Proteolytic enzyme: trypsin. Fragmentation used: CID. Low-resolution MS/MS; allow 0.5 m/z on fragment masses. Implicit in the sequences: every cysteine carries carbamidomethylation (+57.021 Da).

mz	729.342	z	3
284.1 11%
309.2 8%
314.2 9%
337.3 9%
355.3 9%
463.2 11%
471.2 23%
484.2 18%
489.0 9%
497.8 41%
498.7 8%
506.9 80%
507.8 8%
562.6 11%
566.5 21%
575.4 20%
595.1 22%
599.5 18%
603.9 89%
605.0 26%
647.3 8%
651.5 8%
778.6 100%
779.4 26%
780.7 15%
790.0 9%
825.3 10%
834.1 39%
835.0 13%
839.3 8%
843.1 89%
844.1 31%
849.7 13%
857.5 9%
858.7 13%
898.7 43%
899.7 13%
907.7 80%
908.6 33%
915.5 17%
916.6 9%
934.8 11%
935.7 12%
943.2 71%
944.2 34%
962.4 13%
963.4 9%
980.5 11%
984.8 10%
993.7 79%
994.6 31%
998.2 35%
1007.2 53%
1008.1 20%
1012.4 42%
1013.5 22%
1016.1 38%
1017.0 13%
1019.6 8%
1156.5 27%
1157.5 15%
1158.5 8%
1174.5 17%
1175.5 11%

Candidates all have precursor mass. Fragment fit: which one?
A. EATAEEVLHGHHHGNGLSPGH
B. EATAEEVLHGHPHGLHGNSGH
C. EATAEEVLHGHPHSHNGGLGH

B. Count the b and y ions that match: 14 for A, 17 for B and 13 for C.

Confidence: confident, 99%
Identified fragments: {"284.1": "b3-H2O", "471.2": "y5", "484.2": "b5-H2O", "506.9": "y10^2", "575.4": "y11^2", "603.9": "y12^2", "778.6": "y15^2 or y8", "790.0": "b15^2", "825.3": "b8-H2O", "843.1": "y16^2", "858.7": "b16^2", "907.7": "y17^2", "915.5": "y9", "916.6": "y9 13C", "943.2": "y18^2", "962.4": "b9-H2O", "963.4": "b9-H2O 13C", "980.5": "b9", "993.7": "y19^2", "1012.4": "y10", "1013.5": "y10 13C", "1016.1": "b20^2", "1156.5": "b11-H2O", "1157.5": "b11-H2O 13C", "1174.5": "b11", "1175.5": "b11 13C"}